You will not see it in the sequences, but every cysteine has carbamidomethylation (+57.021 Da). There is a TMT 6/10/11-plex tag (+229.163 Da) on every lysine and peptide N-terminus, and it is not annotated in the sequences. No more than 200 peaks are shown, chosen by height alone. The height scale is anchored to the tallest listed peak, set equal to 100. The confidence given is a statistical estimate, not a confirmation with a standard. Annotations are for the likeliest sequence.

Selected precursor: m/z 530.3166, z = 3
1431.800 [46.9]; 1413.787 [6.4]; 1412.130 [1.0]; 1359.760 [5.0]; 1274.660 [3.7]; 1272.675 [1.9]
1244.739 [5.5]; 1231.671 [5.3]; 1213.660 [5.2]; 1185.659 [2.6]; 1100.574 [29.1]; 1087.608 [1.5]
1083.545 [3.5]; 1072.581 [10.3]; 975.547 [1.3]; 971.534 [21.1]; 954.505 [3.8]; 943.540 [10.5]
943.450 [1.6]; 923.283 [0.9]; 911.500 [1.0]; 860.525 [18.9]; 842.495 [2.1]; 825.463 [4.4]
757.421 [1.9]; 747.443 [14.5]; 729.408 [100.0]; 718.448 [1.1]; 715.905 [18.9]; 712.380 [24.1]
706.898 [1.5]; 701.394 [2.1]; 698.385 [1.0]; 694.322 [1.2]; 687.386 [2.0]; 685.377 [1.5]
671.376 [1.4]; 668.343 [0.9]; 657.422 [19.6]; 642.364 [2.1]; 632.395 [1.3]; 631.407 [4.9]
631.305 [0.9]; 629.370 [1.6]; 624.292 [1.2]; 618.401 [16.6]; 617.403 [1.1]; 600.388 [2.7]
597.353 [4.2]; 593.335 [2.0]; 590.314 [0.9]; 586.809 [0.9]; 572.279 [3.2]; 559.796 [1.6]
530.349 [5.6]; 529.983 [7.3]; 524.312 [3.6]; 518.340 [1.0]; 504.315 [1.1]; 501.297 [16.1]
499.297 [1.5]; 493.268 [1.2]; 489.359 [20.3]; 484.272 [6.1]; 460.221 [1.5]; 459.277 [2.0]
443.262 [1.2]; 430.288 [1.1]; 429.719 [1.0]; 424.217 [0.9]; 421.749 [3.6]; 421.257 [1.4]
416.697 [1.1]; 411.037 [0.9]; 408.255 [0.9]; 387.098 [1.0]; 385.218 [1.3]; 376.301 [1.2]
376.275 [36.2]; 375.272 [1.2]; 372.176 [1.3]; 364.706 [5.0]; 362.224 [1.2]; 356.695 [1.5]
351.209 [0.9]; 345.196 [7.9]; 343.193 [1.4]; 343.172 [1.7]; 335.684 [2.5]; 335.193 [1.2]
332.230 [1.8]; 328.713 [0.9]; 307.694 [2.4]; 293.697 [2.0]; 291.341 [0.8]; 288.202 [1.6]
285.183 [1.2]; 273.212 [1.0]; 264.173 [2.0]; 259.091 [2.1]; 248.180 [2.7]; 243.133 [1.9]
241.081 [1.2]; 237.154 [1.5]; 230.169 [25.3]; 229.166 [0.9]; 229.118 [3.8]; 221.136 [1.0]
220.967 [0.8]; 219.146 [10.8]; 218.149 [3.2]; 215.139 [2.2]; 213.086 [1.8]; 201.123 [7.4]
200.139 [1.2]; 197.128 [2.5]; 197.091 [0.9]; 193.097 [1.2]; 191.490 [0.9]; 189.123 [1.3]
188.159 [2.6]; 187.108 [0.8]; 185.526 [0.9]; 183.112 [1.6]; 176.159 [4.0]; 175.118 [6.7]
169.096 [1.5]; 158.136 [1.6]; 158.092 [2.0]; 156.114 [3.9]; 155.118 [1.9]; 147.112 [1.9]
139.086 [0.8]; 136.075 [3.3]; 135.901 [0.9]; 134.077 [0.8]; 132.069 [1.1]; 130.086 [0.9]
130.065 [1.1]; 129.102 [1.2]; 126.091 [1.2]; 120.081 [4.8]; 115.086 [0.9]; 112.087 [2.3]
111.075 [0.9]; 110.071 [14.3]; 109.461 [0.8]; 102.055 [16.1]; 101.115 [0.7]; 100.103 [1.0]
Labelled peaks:
* 102.055 = imm E
* 112.087 = imm R-NH3
* 201.123 = internal LD-CO
* 215.139 = internal IE-CO
* 229.118 = internal LD
* 230.169 = tag ion
* 241.081 = internal EE-H2O
* 243.133 = internal IE
* 259.091 = internal EE
* 307.694 = b3^2+
* 345.196 = b1
* 356.695 = b4-NH3^2+
* 372.176 = internal IEE
* 376.275 = y1
* 385.218 = internal RLD
* 421.749 = b5^2+
* 484.272 = b2-NH3
* 489.359 = y2
* 501.297 = b2
* 524.312 = prec-H2O^3+
* 597.353 = b3-NH3
* 600.388 = y3-H2O
* 618.401 = y3
* 712.380 = b4-NH3
* 729.408 = b4
* 747.443 = y4
* 825.463 = b5-NH3
* 842.495 = b5
* 860.525 = y5
* 943.540 = a6
* 954.505 = b6-NH3
* 971.534 = b6
* 975.547 = y6
* 1072.581 = a7
* 1083.545 = b7-NH3
* 1100.574 = b7
* 1185.659 = a8
* 1213.660 = b8
* 1244.739 = y8
Possible peptides:
1) DRLDIEEIK, very strong
Chemical formula: C64[13C]8H123N15[15N]2O22; Precursor mass error: +2.6 ppm; Share of listed intensity explained: 59%; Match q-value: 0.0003; Neutral mass: 1587.928 Da; Order not shown by the fragments: none

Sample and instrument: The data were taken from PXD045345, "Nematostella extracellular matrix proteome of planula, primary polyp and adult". The biological material was derived from Nematostella vectensis. Conditions of this sample: material: decellularized mesoglea (extracellular matrix). The proteins were cleaved with trypsin. Measured on Q Exactive.